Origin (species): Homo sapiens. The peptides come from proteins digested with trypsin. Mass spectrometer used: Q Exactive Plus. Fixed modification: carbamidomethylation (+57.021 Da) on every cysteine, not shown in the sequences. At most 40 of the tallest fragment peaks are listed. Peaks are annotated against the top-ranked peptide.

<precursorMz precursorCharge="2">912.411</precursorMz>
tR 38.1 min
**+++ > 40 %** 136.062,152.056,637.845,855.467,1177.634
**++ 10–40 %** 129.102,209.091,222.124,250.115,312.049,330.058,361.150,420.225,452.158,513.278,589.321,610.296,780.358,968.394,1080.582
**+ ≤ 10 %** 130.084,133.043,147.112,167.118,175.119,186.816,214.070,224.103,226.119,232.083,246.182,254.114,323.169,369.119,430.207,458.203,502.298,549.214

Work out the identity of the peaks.
855.47 [y7], 1177.63 [y10], 637.85 [y11^2], 589.32 [y10^2], 1080.58 [y9], 452.16 [b4-H3PO4], 420.23 [int PPPQ], 209.09 [b2], 610.30 [int PQQQQ], 129.10 [y1-H2O], 549.21 [b5-H3PO4], 147.11 [y1], 323.17 [int PPQ], 502.30 [y4], 369.12 [b3], 226.12 [int PQ], 133.04 [imm C(cam)], 246.18 [y2], 130.08 [y1-NH3]

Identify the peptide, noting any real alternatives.
(pyro)-QPCT(ph)PPPQPQQQQVK (99%)

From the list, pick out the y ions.
y1, y2, y4, y7, y9, y10 and y11.

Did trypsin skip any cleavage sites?
The peptide contains none.